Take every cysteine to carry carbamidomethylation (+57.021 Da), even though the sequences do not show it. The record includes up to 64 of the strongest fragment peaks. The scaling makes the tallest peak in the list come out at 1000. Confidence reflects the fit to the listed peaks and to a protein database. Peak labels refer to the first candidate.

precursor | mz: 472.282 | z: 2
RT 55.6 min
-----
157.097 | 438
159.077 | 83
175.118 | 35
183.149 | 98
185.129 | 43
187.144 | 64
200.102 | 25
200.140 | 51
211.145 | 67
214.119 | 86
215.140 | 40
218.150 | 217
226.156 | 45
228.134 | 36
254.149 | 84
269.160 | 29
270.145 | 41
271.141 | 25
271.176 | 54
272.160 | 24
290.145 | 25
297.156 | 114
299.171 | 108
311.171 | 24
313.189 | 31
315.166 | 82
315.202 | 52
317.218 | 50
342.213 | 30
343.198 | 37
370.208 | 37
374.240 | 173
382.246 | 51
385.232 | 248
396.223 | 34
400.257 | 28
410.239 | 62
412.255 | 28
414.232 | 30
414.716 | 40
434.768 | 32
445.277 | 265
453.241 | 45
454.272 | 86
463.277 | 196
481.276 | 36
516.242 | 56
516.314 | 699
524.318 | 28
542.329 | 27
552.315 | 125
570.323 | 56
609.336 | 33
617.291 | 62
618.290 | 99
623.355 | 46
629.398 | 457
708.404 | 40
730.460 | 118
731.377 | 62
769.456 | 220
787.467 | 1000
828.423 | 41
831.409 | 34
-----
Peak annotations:
y2 +AK: 218.150
y3 +V: 317.218
y4 +G: 374.240
y5 +A: 445.277
y6 +A: 516.314
y7 +I: 629.398
y7 2+: 315.202
y9 +GT: 787.467
b2 +GV: 157.097
b3 +G: 214.119
b4 +T: 315.166
b7 +IAA: 570.323
y2-H2O: 200.140
y9-H2O: 769.456
y9-H2O 2+: 385.232
y10-H2O 2+: 434.768
b4-H2O: 297.156
b5-H2O: 410.239
b6-H2O: 481.276
b7-H2O: 552.315
b8-H2O: 609.336
b9-H2O: 708.404
a7: 542.329
parent-H2O 2+: 463.277
int(GT): 159.077
int(IA): 185.129
int(TI-CO): 187.144
int(AAG): 200.102
int(TI): 215.140
int(AGV): 228.134
int(GTI-H2O): 254.149
int(GTI): 272.160
int(AAGV): 299.171
int(IAAG): 313.189
int(GTIA): 343.198
Sequence: GVGTIAAGVAK
Estimated probability: 0.99
Explained intensity: 79%
Bonds covered: 8 of 10
Protein match: Glutamate synthase [NADPH] large chain (gltB, O67512)
Organism: Aquifex aeolicus
Measured neutral mass: 942.549 Da
Order not fixed by the main ion series: G1-V2, A10-K11

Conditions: The analysed material came from Aquifex aeolicus. Protease: trypsin. The instrument in this experiment was Q Exactive; ions were fragmented by HCD.